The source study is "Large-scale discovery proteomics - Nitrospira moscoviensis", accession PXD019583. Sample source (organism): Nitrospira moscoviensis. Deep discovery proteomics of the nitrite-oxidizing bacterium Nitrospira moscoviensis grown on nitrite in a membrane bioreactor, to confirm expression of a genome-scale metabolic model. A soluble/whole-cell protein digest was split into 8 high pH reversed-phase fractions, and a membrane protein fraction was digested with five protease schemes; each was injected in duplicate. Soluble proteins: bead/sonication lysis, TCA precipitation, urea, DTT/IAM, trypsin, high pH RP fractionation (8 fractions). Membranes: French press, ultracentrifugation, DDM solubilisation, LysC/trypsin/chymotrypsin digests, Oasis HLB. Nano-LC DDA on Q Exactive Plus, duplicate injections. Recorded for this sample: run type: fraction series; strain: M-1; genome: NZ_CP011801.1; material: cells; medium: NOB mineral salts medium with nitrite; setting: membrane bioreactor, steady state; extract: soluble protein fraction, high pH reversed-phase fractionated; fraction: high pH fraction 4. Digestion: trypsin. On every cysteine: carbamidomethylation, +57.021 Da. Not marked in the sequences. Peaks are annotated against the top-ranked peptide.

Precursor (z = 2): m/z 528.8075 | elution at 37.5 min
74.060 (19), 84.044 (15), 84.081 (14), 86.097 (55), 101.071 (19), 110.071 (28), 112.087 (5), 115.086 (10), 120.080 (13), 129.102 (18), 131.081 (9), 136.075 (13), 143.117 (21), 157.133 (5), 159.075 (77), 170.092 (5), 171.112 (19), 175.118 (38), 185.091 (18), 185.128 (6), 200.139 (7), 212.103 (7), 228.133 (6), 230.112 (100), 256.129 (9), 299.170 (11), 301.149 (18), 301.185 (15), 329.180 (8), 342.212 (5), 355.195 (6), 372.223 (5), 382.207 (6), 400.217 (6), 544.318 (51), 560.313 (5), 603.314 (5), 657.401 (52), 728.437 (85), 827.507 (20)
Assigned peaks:
175.118 → y1+ +R
544.318 → y5+
657.401 → y6+ +I
728.437 → y7+ +A
827.507 → y8+ +V
159.075 → b2+ +TG
230.112 → b3+ +A
329.180 → b4+ +V
400.217 → b5+ +A
342.212 → y3-NH3+
212.103 → b3-H2O+
382.207 → b5-H2O+
74.060 → a1+
131.081 → a2+
301.185 → a4+
372.223 → a5+
143.117 → int. AV-CO
157.133 → int. AI-CO
171.112 → int. AV
185.128 → int. AI
228.133 → int. GAV
299.170 → int. IGQ
84.044 → Imm-Q-NH3
86.097 → Imm-L/I
101.071 → Imm-Q
112.087 → Imm-R-NH3
First choice: TGAVAIGQLAR (confidence 99%)
PTMs: none
Theoretical neutral mass: 1055.6087 Da
Precursor mass error: -7.8 ppm
Cleavages seen: 6 of 10
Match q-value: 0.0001
Protein: DprA winged helix domain-containing protein (NITMOv2_1277, A0A0K2G9T7)
Observed mass: 1055.600 Da
Stretches of unproven order: T1-G2, G7-A10